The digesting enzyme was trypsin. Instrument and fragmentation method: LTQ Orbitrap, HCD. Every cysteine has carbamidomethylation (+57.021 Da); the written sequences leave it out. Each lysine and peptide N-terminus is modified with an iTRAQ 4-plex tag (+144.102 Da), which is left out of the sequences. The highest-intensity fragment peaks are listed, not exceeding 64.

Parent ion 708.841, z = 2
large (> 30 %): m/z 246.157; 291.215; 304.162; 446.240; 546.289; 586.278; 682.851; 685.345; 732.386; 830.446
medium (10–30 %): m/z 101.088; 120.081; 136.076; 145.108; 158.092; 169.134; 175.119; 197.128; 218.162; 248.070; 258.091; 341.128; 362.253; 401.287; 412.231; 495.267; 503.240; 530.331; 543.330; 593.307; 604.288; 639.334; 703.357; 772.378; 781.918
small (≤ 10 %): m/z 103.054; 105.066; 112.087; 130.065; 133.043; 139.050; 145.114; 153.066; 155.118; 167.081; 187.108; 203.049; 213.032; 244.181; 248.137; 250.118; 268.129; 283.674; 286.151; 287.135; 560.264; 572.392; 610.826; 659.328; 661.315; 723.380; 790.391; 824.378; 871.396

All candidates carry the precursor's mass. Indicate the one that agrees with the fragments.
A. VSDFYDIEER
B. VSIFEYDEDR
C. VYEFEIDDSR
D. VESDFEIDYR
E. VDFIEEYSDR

Option A. Totals of matched b and y ions: 9 for A, 2 for B, 2 for C, 2 for D and 2 for E.

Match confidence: 99%
Identified fragments: 446.24 = b3, 546.29 = y4, 304.16 = y2, 175.12 = y1, 145.11 = whole tag, 120.08 = imm. F, 158.09 = y1-NH3, 136.08 = imm. Y, 593.31 = b4, 287.14 = y2-NH3, 286.15 = y2-H2O, 112.09 = imm. R-NH3, 661.32 = y5, 871.40 = b6, 244.18 = b1, 824.38 = y6